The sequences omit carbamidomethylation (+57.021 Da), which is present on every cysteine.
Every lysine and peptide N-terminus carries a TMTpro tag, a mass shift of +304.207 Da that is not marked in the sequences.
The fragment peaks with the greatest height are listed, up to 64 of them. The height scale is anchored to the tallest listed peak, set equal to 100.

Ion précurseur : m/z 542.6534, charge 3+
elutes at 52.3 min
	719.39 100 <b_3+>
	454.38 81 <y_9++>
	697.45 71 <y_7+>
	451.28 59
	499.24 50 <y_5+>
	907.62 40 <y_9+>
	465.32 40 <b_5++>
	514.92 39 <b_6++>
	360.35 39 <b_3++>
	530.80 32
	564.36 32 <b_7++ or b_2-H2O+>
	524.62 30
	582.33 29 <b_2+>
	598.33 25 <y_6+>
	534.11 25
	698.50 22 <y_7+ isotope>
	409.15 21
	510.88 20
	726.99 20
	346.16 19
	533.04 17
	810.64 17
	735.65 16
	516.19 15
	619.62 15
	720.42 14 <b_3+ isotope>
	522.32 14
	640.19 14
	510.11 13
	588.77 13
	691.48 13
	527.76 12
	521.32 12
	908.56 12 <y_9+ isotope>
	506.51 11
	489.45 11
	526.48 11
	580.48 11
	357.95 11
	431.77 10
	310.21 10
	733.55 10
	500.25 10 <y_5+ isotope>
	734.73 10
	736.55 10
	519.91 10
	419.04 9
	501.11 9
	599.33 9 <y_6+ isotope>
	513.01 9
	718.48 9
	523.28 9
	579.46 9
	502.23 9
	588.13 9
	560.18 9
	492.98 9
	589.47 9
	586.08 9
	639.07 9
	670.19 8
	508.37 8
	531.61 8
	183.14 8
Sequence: NYHPIVVPGLGR (0.99)
Modified residues: only the fixed ones
Calculated monoisotopic mass: 1624.9374 Da
Source protein: General transcription factor 3C polypeptide 1 (GTF3C1, Q12789)
Protein's organism: Homo sapiens
Precursor neutral mass: 1624.938 Da
Order taken from the database: N1-Y2, P4-I5, P8-R12

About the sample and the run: Origin (species): Homo sapiens. The protease used was trypsin. Fragmentation by CID; spectra measured on Orbitrap Eclipse. Fragments were measured at unit resolution, so match them within 0.5 m/z.